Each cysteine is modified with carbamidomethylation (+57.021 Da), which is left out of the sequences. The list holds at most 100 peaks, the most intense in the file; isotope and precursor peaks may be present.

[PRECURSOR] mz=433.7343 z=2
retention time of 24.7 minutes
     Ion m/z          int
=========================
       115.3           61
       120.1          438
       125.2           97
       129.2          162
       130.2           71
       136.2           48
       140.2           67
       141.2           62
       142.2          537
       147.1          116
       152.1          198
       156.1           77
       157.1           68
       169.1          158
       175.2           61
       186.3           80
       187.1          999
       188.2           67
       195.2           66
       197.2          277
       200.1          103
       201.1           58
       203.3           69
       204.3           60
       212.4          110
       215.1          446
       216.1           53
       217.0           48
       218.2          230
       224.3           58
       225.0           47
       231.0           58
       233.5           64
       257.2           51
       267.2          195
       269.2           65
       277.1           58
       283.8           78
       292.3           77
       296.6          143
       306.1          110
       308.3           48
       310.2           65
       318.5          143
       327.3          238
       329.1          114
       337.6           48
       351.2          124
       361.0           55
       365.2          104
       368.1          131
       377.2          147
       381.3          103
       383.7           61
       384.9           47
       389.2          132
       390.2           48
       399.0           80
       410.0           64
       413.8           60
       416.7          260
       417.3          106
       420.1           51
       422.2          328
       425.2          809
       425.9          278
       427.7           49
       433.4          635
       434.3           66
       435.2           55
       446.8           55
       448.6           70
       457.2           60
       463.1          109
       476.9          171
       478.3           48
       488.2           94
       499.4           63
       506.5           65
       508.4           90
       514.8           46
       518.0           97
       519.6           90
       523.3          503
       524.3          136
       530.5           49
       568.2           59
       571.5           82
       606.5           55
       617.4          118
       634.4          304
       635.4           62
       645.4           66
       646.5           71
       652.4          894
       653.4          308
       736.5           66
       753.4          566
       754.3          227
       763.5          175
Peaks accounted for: 120.1 immonium F; 129.2 y1-H2O+; 147.1 y1+; 187.1 a2+; 197.2 b2-H2O+; 200.1 y2-H2O+; 215.1 b2+; 218.2 y2+; 365.2 y3+; 377.2 y7++; 422.2 y4+; 425.2 p-H2O++; 523.3 y5+; 524.3 y5+ 13C; 652.4 y6+; 653.4 y6+ 13C; 753.4 y7+; 754.3 y7+ 13C
Peptide candidates:
1. LTETGFAK | firm, 99%
Molecular formula: C39H63N9O13
Backbone bonds with an ion: 7 of 7
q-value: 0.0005

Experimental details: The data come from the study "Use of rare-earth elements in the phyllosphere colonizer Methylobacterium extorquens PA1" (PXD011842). Species: Methylorubrum extorquens PA1. Sample details: strain: PA1; material: bacterial cells; setting: in planta (Arabidopsis thaliana phyllosphere). Proteins were cut into peptides with trypsin. Which instrument and fragmentation? Orbitrap Fusion and HCD. Low-resolution MS/MS; allow 0.5 m/z on fragment masses.